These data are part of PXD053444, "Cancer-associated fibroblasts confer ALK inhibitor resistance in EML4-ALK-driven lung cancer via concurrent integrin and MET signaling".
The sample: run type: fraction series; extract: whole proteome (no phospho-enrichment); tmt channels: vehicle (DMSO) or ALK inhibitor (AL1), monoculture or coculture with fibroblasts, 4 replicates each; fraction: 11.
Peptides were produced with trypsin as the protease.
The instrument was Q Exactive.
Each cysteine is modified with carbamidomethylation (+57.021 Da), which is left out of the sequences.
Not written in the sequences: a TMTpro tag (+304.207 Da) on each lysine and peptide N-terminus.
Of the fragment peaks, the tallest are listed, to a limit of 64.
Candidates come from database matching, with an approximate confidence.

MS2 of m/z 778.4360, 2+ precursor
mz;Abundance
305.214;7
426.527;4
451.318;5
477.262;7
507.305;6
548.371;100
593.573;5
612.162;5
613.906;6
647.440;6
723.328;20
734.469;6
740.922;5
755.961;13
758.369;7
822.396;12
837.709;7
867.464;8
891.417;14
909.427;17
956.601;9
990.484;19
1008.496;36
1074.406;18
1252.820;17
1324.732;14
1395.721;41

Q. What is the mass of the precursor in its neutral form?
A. Result 1554.857 Da; calc: (m/z − 1.00728) × 2.

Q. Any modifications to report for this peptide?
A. The answer is no.

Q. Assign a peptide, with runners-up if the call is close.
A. GDMDVSVPK 99%

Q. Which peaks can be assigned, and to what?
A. intact tag 305.214 | y1+ 451.318 | b2+ 477.262 | y2+ 548.371 | y3+ 647.440 | b4+ 723.328 | y4+ 734.469 | b5+ 822.396 | b6-H2O+ 891.417 | b6+ 909.427 | b7-H2O+ 990.484 | b7+ 1008.496

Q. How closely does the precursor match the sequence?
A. Expected m/z 778.4359; deviation +0.1 ppm.

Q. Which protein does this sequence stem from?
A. Neuroblast differentiation-associated protein AHNAK (AHNAK, Q09666), residues 1669 to 1677.

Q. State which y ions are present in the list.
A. y1, y2, y3 and y4.